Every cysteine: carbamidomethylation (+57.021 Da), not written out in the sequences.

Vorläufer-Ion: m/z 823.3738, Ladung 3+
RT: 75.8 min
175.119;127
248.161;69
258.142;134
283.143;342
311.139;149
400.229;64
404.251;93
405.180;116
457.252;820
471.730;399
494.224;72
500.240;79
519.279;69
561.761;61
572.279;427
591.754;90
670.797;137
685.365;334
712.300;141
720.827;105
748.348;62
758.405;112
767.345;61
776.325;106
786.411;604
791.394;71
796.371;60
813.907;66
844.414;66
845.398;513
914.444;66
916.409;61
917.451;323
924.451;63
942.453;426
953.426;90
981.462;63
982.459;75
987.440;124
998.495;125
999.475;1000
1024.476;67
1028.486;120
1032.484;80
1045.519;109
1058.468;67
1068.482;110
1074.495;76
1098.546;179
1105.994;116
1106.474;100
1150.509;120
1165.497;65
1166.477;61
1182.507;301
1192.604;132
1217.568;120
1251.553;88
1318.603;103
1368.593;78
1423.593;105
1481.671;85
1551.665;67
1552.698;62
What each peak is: 175.119 [y1 +R] | 400.229 [y3 +PQ] | 457.252 [y4 +G] | 572.279 [y5 +D] | 685.365 [y6 +L] | 786.411 [y7 +T] | 917.451 [y8 +M] | 1045.519 [y9 +Q] | 1217.568 [y11 +GD] | 1318.603 [y12 +T] | 1481.671 [y13 +Y] | 1552.698 [y14 +A] | 845.398 [y15^2 +H] | 1032.484 [y18^2 +CTI] | 1105.994 [y19^2 +M[+15.9949]] | 258.142 [b3 +SGI] | 405.180 [b4 +M[+15.9949]] | 916.409 [b8] | 987.440 [b9 +A] | 494.224 [b9^2] | 1150.509 [b10 +Y] | 1251.553 [b11 +T] | 1423.593 [b13 +GD] | 712.300 [b13^2] | 1551.665 [b14 +Q] | 776.325 [b14^2] | 1028.486 [y9-NH3] | 1182.507 [y21-NH3^2]
Top hit: SGIM[+15.9949]CTIHAYTGDQMTLDGPQR (confidence 99%)
Formula: C101H162N30O36S3; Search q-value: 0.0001; Observed mass: 2467.100 Da

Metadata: The digest was prepared with trypsin.